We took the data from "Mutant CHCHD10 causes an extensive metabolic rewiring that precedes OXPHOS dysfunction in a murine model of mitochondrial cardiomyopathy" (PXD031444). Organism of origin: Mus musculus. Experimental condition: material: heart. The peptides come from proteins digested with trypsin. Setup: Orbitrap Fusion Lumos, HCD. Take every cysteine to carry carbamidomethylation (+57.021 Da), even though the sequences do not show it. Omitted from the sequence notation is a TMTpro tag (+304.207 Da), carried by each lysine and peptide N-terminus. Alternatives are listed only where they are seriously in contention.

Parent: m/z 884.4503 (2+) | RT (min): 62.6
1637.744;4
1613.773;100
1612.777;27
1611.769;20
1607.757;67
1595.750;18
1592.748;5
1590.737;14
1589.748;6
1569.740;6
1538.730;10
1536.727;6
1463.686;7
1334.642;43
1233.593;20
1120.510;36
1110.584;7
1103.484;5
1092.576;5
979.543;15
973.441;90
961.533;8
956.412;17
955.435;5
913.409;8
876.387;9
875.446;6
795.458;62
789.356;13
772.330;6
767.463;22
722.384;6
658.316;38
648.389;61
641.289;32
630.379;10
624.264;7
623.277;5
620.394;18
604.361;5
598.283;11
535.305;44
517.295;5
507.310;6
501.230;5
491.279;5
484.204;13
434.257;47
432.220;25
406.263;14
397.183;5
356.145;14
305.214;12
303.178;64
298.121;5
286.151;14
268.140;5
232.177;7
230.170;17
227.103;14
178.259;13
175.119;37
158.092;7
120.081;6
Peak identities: y1 at 175.119, y2 at 303.178, y3 at 432.220, y5 at 658.316, y6 at 789.356, y7 at 876.387, y8 at 973.441, y9 at 1120.510, y10 at 1233.593, y11 at 1334.642, b1 at 434.257, b2 at 535.305, b3 at 648.389, b4 at 795.458, b6 at 979.543, b7 at 1110.584, y1-17 at 158.092, y2-17 at 286.151, y5-17 at 641.289, y6-17 at 772.330, y8-18 at 955.435, y8-17 at 956.412, y9-17 at 1103.484, b2-18 at 517.295, b3-18 at 630.379, b6-18 at 961.533, b7-18 at 1092.576, a1 at 406.263, a2 at 507.310, a3 at 620.394, a4 at 767.463, precursor-18^2 at 875.446, PE internal at 227.103, PEE internal at 356.145, PEEQ internal at 484.204, immonium F at 120.081, cleaved tag at 305.214
Best hit: ETLFPSMPEEQR
ID confidence: 99%
Mods: only the fixed ones
Elemental formula: C71[13C]7H123N17[15N]2O25S
Error: +1.5 ppm
Cleavages seen: 10 of 11
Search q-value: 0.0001
Protein's organism: Mus musculus
Observed mass: 1766.886 Da
Order taken from the database: P8-E9